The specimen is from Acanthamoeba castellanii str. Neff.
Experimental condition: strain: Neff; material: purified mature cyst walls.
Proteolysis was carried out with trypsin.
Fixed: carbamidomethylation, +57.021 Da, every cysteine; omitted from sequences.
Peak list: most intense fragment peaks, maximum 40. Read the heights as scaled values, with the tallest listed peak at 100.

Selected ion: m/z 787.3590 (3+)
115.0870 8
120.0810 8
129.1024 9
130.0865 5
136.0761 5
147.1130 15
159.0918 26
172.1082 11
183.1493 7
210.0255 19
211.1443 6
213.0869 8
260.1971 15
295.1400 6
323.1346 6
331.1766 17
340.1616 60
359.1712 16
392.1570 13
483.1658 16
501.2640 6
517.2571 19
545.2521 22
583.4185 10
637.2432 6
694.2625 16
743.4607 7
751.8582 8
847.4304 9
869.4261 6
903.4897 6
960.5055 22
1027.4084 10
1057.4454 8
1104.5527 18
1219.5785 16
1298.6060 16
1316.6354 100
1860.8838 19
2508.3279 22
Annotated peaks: 120.0810 (F immonium); 129.1024 (y1-H2O); 130.0865 (y1-NH3); 147.1130 (y1); 159.0918 (W immonium); 183.1493 (int. PL-CO); 211.1443 (int. PL); 213.0869 (int. PD); 260.1971 (y2); 323.1346 (b4-NH3); 340.1616 (b4); 359.1712 (int. PGGF); 483.1658 (b5-NH3); 545.2521 (int. PGGFW); 583.4185 (y5); 637.2432 (b7-NH3); 694.2625 (b8-NH3); 743.4607 (y6); 751.8582 (y13++); 903.4897 (y7); 960.5055 (y8); 1027.4084 (b10-NH3); 1104.5527 (y10); 1219.5785 (y11); 1298.6060 (y12-H2O); 1316.6354 (y12); 1860.8838 (y17)
Peptide: QGGPCPGGFWPDGSGCCPLIIK 0.99
Modifications: only the fixed ones
Mass error: +0.2 ppm
Protein's organism: Acanthamoeba castellanii
Measured neutral mass: 2359.055 Da
Cleavage: one end was not made by the enzyme
Order not shown by the fragments: Q1-P4, P6-F9, G13-S14, P18-I20